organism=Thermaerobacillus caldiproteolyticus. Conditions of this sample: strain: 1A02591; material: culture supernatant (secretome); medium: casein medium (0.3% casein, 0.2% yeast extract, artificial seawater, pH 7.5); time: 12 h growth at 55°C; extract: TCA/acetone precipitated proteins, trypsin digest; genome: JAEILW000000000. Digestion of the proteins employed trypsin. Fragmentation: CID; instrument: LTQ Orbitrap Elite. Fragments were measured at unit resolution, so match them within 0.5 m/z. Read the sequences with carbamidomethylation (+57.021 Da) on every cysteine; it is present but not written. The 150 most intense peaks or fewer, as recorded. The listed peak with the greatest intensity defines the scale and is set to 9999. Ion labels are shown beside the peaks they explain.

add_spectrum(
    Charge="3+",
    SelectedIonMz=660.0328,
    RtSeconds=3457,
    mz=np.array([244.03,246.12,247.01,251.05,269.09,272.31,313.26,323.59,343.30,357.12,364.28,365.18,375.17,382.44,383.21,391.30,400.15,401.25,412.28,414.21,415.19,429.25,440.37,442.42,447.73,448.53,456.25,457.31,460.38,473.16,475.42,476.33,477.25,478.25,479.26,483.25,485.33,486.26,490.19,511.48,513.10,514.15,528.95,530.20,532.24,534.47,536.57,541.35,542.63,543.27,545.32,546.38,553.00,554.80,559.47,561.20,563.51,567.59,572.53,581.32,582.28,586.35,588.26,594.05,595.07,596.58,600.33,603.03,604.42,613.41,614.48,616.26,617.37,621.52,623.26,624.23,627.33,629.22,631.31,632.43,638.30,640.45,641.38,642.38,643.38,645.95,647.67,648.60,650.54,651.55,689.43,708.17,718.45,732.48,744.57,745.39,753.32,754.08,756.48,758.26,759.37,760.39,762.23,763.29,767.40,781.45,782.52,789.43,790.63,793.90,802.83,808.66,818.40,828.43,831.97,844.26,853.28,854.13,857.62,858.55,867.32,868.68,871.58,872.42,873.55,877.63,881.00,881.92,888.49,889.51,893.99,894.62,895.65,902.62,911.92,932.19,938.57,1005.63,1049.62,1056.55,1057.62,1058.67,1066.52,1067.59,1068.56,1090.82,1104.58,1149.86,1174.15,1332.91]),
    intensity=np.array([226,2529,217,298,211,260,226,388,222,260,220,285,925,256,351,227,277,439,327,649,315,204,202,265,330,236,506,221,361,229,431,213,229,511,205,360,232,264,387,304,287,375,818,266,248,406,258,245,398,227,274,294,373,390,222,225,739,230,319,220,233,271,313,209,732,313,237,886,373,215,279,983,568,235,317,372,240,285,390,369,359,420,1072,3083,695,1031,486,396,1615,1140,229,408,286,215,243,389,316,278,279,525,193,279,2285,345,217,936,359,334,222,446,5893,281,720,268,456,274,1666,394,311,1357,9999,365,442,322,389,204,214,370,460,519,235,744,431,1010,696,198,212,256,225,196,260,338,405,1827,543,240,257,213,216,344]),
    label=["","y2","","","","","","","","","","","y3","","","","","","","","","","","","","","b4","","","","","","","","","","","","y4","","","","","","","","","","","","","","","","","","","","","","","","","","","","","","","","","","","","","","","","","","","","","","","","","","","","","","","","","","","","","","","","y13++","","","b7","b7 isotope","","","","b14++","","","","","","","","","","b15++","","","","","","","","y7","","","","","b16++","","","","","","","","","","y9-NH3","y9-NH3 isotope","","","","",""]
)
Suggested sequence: VTVRPNNIPVLERDEAR
Probability correct: 99%
Mods: none; Chemical formula: C84H144N28O27; Monoisotopic mass: 1977.0756 Da; Error: +0.5 ppm; Share of listed intensity explained: 34%; Cleavages seen: 7 of 16; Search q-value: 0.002; Organism: Thermaerobacillus caldiproteolyticus; Neutral mass: 1977.077 Da